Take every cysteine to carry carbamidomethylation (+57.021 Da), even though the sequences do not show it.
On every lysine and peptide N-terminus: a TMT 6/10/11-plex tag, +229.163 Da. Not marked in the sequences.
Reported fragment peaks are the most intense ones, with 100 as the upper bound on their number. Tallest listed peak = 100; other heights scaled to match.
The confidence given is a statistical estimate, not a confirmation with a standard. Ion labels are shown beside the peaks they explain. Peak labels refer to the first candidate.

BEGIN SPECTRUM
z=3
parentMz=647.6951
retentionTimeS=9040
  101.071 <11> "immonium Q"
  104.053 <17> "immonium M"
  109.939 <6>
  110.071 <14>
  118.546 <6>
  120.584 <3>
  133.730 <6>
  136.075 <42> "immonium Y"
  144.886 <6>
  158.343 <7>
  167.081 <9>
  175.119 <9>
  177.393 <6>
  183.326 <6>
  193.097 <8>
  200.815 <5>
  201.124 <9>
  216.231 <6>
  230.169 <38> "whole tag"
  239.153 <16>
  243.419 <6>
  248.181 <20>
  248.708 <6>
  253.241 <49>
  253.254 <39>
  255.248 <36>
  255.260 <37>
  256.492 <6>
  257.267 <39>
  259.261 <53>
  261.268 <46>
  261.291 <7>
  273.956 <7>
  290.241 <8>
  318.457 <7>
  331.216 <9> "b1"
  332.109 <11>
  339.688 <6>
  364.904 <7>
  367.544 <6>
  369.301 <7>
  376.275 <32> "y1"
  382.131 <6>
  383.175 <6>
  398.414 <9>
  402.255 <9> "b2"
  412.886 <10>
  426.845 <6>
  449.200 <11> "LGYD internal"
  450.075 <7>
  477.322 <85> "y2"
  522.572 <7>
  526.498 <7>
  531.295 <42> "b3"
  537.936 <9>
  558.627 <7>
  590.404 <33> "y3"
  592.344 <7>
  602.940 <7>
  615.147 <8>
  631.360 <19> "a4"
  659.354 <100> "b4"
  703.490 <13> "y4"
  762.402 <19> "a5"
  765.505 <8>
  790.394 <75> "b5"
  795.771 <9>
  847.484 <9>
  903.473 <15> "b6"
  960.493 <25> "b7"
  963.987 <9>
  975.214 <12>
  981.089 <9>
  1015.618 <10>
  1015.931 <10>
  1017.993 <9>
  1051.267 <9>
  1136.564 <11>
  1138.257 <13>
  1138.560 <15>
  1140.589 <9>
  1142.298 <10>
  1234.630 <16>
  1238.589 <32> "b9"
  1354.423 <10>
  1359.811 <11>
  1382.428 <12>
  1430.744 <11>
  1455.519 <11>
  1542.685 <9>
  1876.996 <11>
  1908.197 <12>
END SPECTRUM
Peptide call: TAEQMLGYDLITK
How sure: 0.99
PTMs: only the fixed ones
Molecular formula: C81[13C]8H147N17[15N]2O26S
Error: -3.1 ppm
Share of listed intensity explained: 42%
Cleavages seen: 11 of 12
Protein's organism: Mytilus galloprovincialis
Observed mass: 1940.063 Da

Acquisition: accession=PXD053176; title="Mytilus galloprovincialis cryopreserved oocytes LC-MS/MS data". This one is from Mytilus galloprovincialis. Sample conditions: material: oocytes; multiplexed conditions: seawater control, DMSO 1.5 M, ethylene glycol 1.5 M, each cryoprotectant with flash freezing or monitored slow freezing; fraction: 5. Protease: trypsin. The peptides were measured on LTQ Orbitrap Elite.